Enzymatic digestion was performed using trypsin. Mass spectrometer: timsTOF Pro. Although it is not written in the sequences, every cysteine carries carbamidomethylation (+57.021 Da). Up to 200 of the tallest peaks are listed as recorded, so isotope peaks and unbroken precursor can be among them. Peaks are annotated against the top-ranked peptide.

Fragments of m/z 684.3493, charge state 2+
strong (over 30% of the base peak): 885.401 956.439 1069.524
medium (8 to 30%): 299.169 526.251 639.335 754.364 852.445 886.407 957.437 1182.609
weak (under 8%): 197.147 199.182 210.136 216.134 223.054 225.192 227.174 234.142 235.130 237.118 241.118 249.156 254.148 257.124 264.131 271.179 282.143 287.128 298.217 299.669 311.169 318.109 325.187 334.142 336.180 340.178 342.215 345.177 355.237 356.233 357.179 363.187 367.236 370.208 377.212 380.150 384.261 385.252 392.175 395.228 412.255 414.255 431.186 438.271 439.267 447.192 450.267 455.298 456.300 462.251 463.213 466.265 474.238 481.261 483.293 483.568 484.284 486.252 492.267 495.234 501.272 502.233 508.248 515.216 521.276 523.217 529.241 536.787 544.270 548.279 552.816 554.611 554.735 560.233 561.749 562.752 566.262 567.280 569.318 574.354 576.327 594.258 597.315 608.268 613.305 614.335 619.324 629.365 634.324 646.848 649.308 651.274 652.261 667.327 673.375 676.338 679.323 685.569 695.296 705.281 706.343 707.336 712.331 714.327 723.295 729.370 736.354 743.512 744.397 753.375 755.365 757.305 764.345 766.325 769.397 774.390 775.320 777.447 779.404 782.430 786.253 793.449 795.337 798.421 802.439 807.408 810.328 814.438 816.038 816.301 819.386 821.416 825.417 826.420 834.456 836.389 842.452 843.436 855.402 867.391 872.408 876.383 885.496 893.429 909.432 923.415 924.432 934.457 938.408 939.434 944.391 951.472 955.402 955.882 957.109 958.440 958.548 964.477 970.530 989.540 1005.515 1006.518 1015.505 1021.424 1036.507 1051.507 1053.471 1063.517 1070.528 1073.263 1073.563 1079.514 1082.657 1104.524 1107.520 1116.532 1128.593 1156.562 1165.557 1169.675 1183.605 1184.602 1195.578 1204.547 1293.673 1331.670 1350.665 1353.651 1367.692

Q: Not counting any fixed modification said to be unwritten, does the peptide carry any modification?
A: Negative.

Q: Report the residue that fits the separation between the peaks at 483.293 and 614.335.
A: The residue mass of methionine (M) is 131.040, which matches the gap of 131.042.

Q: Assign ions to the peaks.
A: y2 = 234.142, y3 = 363.187, y4 = 526.251, y5 = 639.335, y6 = 754.364, y7 = 885.401, y8 = 956.439, y9 = 1069.524, y10 = 1182.609, b3 = 299.169, b4 = 412.255, b5 = 483.293, b6 = 614.335, b8 = 842.452, b9 = 1005.515, y2-H2O = 216.134, y3-H2O = 345.177, y6-H2O = 736.354, y7-H2O = 867.391, y9-H2O = 1051.507, b3-NH3 = 282.143, b4-NH3 = 395.228, b5-NH3 = 466.265, b7-NH3 = 712.331, b8-NH3 = 825.417, b10-H2O = 1116.532, b11-NH3 = 1204.547, a3 = 271.179, a4 = 384.261, a5 = 455.298, parent = 1367.692, LI-CO internal = 199.182, LI internal = 227.174, QLI internal = 355.237, a5 iso1 = 456.300, y6 iso1 = 755.365, b8-NH3 iso1 = 826.420, y7 iso1 = 886.407, y8 iso1 = 957.437, y8 iso2 = 958.440, b9 iso1 = 1006.518, y9 iso1 = 1070.528, y10 iso1 = 1183.605

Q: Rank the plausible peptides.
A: GQLIAMDLYESK (almost certain, 99%)

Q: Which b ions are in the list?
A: b3, b4, b5, b6, b8 and b9.